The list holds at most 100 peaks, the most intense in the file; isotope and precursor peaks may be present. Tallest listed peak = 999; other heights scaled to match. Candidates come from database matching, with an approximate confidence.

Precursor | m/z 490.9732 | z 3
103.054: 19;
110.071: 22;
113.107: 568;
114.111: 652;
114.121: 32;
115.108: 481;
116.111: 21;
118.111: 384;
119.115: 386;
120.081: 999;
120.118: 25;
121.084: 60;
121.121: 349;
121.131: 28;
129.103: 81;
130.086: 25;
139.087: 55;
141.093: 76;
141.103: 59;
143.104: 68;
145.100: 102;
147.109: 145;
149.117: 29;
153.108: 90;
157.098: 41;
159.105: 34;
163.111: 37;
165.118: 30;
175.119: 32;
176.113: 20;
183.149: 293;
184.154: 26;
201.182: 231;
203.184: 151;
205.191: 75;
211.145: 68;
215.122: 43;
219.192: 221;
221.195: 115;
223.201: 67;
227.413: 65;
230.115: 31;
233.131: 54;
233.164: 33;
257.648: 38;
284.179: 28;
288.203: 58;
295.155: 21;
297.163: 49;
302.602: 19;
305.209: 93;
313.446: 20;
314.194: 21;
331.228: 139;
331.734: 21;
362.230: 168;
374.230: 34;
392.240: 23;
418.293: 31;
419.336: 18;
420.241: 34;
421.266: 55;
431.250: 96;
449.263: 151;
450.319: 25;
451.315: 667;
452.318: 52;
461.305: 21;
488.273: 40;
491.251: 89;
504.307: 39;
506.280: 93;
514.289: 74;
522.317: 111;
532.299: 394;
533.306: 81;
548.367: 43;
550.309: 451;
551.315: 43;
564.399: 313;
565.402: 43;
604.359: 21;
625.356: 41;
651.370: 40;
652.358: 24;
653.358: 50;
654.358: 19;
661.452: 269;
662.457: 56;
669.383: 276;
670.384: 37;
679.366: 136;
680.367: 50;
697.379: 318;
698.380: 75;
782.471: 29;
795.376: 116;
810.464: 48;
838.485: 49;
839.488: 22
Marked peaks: 113.107 -> reporter ion | 114.111 -> reporter ion | 114.121 -> reporter ion | 115.108 -> reporter ion | 116.111 -> reporter ion | 118.111 -> reporter ion | 119.115 -> reporter ion | 120.118 -> reporter ion | 121.121 -> reporter ion | 183.149 -> int LP-CO | 184.154 -> int LP-CO M+1 | 211.145 -> int LP | 305.209 -> cleaved tag | 331.228 -> y(3)++ | 362.230 -> b(1) | 421.266 -> a(2) | 431.250 -> b(2)-H2O | 449.263 -> b(2) | 451.315 -> y(1) | 452.318 -> y(1) M+1 | 461.305 -> y(5)++ | 522.317 -> a(3) | 532.299 -> b(3)-H2O | 533.306 -> b(3)-H2O M+1 | 550.309 -> b(3) | 551.315 -> b(3) M+1 | 564.399 -> y(2) | 565.402 -> y(2) M+1 | 661.452 -> y(3) | 662.457 -> y(3) M+1 | 669.383 -> a(4) | 670.384 -> a(4) M+1 | 679.366 -> b(4)-H2O | 680.367 -> b(4)-H2O M+1 | 697.379 -> b(4) | 698.380 -> b(4) M+1 | 782.471 -> a(5) | 810.464 -> b(5)
Likeliest peptide: (itraq8)-GSTFLPLK(itraq8)
Probability correct: 99%
Mods: an iTRAQ 8-plex tag on the N-terminus and an iTRAQ 8-plex tag on K8; Calculated monoisotopic mass: 1469.9067 Da; Mass error: -6.1 ppm; Cleavages seen: 7 of 7; Source protein: Platelet-derived growth factor receptor beta (PDGFRB, A0A8C2NBM8); Position in protein: 908-915; Precursor neutral mass: 1469.898 Da; Residues the ladder does not order: none

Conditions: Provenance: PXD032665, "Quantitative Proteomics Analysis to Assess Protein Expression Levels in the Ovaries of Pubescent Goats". The sample originates from Capra hircus. Conditions of this sample: strain: Anhui white goat; material: ovary; itraq mix: prepubertal and pubertal ovaries. Digestion of the proteins employed trypsin. The spectra were recorded on Q Exactive HF.